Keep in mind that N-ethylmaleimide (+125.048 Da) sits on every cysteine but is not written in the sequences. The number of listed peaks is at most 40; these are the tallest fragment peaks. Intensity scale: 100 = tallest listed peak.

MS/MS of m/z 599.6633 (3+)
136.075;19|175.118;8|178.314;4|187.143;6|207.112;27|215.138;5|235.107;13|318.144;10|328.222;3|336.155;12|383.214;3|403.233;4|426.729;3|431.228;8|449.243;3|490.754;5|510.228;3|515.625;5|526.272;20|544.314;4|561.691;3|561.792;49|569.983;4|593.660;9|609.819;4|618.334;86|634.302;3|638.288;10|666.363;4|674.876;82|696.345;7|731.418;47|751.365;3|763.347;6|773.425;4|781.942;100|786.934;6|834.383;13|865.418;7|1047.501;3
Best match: AYTLLLAAQRPSEAHR
P(correct): 99%
Modified residues: none
Elemental formula: C79H129N25O23
Calculated mass: 1795.9693 Da
Share of listed intensity explained: 88%
Observed mass: 1795.968 Da
Interpreted peaks:
136.075;19 [Imm-Y]|175.118;8 [y1+]|178.314;4 [n/a]|187.143;6 [int TL-CO]|207.112;27 [a2+]|215.138;5 [int TL]|235.107;13 [b2+]|318.144;10 [b3-H2O+]|328.222;3 [int TLL]|336.155;12 [b3+]|383.214;3 [y3+]|403.233;4 [n/a]|426.729;3 [y7++]|431.228;8 [b4-H2O+]|449.243;3 [b4+]|490.754;5 [y8++]|510.228;3 [n/a]|515.625;5 [n/a]|526.272;20 [y9++]|544.314;4 [b5-H2O+]|561.691;3 [n/a]|561.792;49 [y10++]|569.983;4 [n/a]|593.660;9 [prec-H2O+++]|609.819;4 [y11-NH3++]|618.334;86 [y11++]|634.302;3 [n/a]|638.288;10 [n/a]|666.363;4 [y12-NH3++]|674.876;82 [y12++]|696.345;7 [y6+]|731.418;47 [y13++]|751.365;3 [n/a]|763.347;6 [n/a]|773.425;4 [y14-NH3++]|781.942;100 [y14++]|786.934;6 [n/a]|834.383;13 [n/a]|865.418;7 [n/a]|1047.501;3 [n/a]
Likely also present: DHASVQINVAEVDESGK/3 at m/z 599.96, with b5+ 510.228, y6+ 634.302, b6+ 638.288, y7+ 763.347, y8+ 834.383, b8+ 865.418, y10+ 1047.501

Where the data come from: Species listed for the study: Yarrowia lipolytica and Rhodotorula toruloides. Experimental condition: strain: IFO0880; material: cells; method: label-free data-dependent acquisition, Orbitrap Fusion Lumos. Digestion: trypsin. The peptide ions were fragmented by HCD.